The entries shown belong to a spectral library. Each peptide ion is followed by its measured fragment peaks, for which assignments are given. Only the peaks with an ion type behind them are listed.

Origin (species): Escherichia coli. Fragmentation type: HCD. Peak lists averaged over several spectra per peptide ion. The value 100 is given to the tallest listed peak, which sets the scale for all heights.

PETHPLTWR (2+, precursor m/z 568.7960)
• 672.375 → 100 <y5>
• 910.478 → 20 <y7>
• 809.433 → 16 <y6>
• 465.204 → 14 <b4>
• 227.100 → 14 <b2>
• 437.209 → 14 <a4>
• 328.147 → 11 <b3>
• 405.220 → 11 <y6++>
• 199.105 → 11 <a2>
• 110.070 → 10 <imm H>
• 239.111 → 10 <internal TH>
• 560.286 → 10 <parent-H2O++ iso1>
• 175.117 → 9 <y1>
• 559.783 → 8 <parent-H2O++>
• 455.745 → 8 <y7++>
• 1039.526 → 7 <y8>
• 520.267 → 5 <y8++>
• 575.325 → 5 <y4>
• 211.118 → 5 <internal TH-CO>
• 511.260 → 4 <y8-H2O++>
Estimated confidence: 99%

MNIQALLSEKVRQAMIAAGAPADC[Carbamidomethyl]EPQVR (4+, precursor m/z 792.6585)
• 536.248 → 100 <y9++>
• 1071.487 → 79 <y9>
• 499.299 → 45 <y4>
• 903.398 → 42 <y7>
• 974.435 → 32 <y8>
• 788.371 → 28 <y6>
• 246.091 → 26 <b2>
• 284.124 → 18 <internal PAD>
• 1013.557 → 17 <b19++>
• 1049.070 → 16 <b20++>
• 628.341 → 13 <y5>
• 671.355 → 12 <b6>
• 558.270 → 12 <b5>
• 949.521 → 10 <b17++>
• 914.004 → 10 <b16++>
• 359.174 → 10 <b3>
• 784.442 → 9 <b7>
• 654.326 → 8 <b6-NH3>
• 487.236 → 7 <b4>
• 857.964 → 7 <b15++ iso1>
• 541.242 → 6 <b5-NH3>
• 767.412 → 6 <b7-NH3>
• 857.466 → 6 <b15++>
• 527.241 → 5 <y9-H2O++>
• 1199.540 → 4 <y11>
Estimated confidence: 99%

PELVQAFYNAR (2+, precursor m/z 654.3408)
• 227.103 → 100 <b2>
• 869.427 → 88 <y7>
• 340.187 → 74 <b3>
• 968.496 → 52 <y8>
• 741.368 → 46 <y6>
• 1081.580 → 45 <y9>
• 199.108 → 37 <a2>
• 670.332 → 25 <y5>
• 1210.629 → 18 <y10>
• 175.119 → 13 <y1>
• 852.406 → 12 <y7-NH3>
• 439.256 → 12 <b4>
• 523.264 → 12 <y4>
• 411.263 → 10 <a4>
• 136.076 → 7 <imm Y>
• 228.134 → 6 <internal VQ>
• 120.081 → 5 <imm F>
• 360.199 → 4 <y3>
• 1064.549 → 3 <y9-NH3>
• 243.134 → 3 <internal EL>
• 215.139 → 3 <internal EL-CO>
• 567.313 → 2 <b5>
• 347.170 → 2 <internal QAF>
• 638.346 → 2 <b6>
Estimated confidence: 99%

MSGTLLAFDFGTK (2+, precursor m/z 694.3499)
• 785.382 → 100 <y7>
• 898.466 → 88 <y8>
• 452.249 → 71 <y4>
• 191.085 → 51 <a2>
• 714.344 → 46 <y6>
• 219.079 → 45 <b2>
• 1011.549 → 35 <y9>
• 567.276 → 29 <y5>
• 359.138 → 25 <b4-H2O>
• 1169.615 → 23 <y11>
• 305.181 → 22 <y3>
• 258.090 → 21 <b3-H2O>
• 246.108 → 21 <internal SGT>
• 228.097 → 19 <internal SGT-H2O>
• 377.149 → 17 <b4>
• 147.113 → 17 <y1>
• 359.192 → 15 <internal SGTL>
Estimated confidence: 99%